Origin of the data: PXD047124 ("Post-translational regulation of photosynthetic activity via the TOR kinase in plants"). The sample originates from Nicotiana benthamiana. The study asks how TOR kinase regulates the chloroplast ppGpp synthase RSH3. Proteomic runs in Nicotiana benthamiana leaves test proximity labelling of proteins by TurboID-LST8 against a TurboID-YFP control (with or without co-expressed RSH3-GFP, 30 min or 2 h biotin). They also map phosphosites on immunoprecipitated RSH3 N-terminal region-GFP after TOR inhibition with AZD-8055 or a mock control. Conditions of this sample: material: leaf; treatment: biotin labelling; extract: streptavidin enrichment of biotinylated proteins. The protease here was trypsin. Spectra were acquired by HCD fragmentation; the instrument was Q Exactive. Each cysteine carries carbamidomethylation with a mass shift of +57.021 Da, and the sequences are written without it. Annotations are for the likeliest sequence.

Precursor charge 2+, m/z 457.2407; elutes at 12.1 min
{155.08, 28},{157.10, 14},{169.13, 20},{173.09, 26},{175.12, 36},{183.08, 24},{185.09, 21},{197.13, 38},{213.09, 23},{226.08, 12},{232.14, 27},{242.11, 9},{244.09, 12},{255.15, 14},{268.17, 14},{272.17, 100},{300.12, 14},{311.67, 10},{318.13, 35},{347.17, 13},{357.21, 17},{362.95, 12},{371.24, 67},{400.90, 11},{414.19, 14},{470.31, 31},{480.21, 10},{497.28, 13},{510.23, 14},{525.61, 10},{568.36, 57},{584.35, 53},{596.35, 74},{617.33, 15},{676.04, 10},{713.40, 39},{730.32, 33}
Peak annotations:
175.12 → y1
272.17 → y2
371.24 → y3
470.31 → y4
584.35 → y5
713.40 → y6
255.15 → y2-17
183.08 → b2-18
173.09 → a2
169.13 → VP-28 internal
197.13 → VP internal
226.08 → EN-18 internal
244.09 → EN internal
Sequence: EAENVVPR
Probability correct: 99%
Other candidates: none
Modifications: none | Formula: C38H64N12O14 | Theoretical neutral mass: 912.4665 Da | Precursor mass error: +0.4 ppm | Intensity explained: 49% | Bond coverage: 6 of 7 | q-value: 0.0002 | Residues whose order the peaks leave open: E1-A2
Probably mixed in: SPGYYDGR, 2+, precursor 457.70. Ions: b2 185.09, y2 232.14, b3 242.11, y3 347.17, y4 510.23, y6 730.32